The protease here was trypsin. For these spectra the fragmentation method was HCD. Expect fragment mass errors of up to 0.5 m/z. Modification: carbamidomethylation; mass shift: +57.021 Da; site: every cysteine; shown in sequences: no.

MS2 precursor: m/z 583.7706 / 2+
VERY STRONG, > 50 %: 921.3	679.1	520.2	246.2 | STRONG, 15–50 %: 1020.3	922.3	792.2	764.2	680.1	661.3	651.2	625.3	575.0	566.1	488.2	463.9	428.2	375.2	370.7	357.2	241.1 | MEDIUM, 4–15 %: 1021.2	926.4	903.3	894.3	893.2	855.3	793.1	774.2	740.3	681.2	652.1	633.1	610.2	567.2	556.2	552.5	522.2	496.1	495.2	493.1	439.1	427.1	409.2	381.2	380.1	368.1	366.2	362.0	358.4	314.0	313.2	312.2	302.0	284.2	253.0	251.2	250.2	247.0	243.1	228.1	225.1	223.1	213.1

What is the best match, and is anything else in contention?
[-17.0265]-QEADDHIEVK
Probability: 0.99
Runners-up: none

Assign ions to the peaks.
[(246.2, "y(2)"), (375.2, "y(3)"), (488.2, "y(4)"), (625.3, "y(5)"), (740.3, "y(6)"), (370.7, "y(6)^2"), (855.3, "y(7)"), (428.2, "y(7)^2"), (926.4, "y(8)"), (463.9, "y(8)^2"), (241.1, "b(2)"), (312.2, "b(3)"), (427.1, "b(4)"), (679.1, "b(6)"), (792.2, "b(7)"), (921.3, "b(8)"), (1020.3, "b(9)"), (228.1, "y(2)-H2O"), (409.2, "b(4)-H2O"), (774.2, "b(7)-H2O"), (903.3, "b(8)-H2O"), (213.1, "a(2)"), (893.2, "a(8)"), (680.1, "b(6) 13C"), (793.1, "b(7) 13C"), (922.3, "b(8) 13C"), (1021.2, "b(9) 13C")]

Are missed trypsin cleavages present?
Missed cleavages: none.